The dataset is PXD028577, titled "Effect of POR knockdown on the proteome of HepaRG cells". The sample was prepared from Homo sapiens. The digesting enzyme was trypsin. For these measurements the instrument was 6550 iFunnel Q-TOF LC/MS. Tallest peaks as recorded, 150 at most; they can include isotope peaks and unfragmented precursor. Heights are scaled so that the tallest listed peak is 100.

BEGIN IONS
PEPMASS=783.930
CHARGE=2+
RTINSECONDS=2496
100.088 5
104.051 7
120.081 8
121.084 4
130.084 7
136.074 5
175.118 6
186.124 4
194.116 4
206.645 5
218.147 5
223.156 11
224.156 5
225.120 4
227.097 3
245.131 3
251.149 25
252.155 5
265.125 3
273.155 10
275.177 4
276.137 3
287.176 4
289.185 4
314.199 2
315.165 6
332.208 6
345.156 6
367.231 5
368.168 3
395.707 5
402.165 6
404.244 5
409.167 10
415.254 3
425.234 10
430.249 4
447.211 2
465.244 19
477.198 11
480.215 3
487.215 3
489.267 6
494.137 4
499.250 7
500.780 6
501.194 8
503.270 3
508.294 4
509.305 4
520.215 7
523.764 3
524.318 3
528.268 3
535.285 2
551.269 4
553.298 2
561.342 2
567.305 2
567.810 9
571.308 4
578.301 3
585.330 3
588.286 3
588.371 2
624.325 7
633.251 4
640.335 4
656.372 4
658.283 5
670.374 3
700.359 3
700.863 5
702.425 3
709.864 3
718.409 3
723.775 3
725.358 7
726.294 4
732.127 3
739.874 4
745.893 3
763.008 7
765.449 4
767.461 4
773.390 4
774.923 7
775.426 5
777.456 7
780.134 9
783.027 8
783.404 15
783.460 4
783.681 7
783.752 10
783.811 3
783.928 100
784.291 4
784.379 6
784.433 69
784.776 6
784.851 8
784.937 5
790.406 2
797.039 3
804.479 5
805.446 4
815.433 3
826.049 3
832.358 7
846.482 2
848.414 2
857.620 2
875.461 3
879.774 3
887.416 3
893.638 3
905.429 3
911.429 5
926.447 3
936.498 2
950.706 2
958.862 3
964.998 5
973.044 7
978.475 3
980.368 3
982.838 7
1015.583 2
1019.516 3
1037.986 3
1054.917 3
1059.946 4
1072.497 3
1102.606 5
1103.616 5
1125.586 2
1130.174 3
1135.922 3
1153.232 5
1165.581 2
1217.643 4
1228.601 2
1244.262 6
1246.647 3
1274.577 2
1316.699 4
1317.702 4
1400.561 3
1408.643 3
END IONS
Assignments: 218.15 y_2, 289.19 y_3, 777.46 y_7, 1102.61 y_10, 1217.64 y_11, 1316.70 y_12, 251.15 b_2, 465.24 b_4, 790.41 b_7, 395.71 b_7++, 905.43 b_8, 1165.58 b_10, 130.08 y_1-NH3, 875.46 y_8-NH3, 332.21 b_3-H2O, 887.42 b_8-H2O, 223.16 a_2, 774.92 precursor-H2O++, 783.93 precursor++, 489.27 int(DLFL), 120.08 imm. F, 252.16 b_2 13C, 775.43 precursor-H2O++ 13C, 784.43 precursor++ 13C, 784.94 precursor++ 13C2, 1103.62 y_10 13C, 1317.70 y_12 13C
Suggested sequence: HLVDPIDDLFLAAK
Estimated confidence: 90%
Calculated monoisotopic mass: 1565.8453 Da
Matched intensity: 38%
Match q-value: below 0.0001
From protein: D-glutamate cyclase, mitochondrial (DGLUCY, Q7Z3D6)
Organism: Homo sapiens
Observed mass: 1565.845 Da